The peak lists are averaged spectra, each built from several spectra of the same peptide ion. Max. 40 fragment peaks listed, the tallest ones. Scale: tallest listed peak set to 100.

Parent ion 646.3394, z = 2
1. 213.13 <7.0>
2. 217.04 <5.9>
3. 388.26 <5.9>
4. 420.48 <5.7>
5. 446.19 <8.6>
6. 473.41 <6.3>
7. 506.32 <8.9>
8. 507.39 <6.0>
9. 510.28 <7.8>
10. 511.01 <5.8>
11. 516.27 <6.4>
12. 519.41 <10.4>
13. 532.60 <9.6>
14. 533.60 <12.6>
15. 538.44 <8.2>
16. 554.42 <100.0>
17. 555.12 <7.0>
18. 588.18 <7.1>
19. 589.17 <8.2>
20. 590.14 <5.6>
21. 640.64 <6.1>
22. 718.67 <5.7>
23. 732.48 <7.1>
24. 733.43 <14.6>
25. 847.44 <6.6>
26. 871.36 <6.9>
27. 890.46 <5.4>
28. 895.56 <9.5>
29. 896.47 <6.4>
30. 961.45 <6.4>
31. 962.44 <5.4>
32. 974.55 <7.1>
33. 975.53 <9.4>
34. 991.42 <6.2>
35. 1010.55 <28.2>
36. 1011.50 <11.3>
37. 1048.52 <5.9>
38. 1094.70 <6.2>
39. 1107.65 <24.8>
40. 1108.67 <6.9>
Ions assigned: 388.26 -> y4; 519.41 -> y5 +M; 733.43 -> y7 +N(deam)V; 1010.55 -> y9 +NY; 1107.65 -> y10 +P; 554.42 -> y10(2+); 961.45 -> b9; 1011.50 -> y9 isotope; 1108.67 -> y10 isotope
Candidate: AIPNYN(deam)VMGLAK
Estimated probability: 80%
Close rivals: AIPN(deam)YNVMGLAK (confidence 20%)
Too few site-determining ions to place the modification firmly.
Protein match: Enoyl-[acyl-carrier-protein] reductase [NADH] FabI (fabI, P0AEK4)
Position in protein: 152-163

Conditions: Organism(s): Escherichia coli. Fragmentation: HCD. Expect fragment mass errors of up to 0.5 m/z.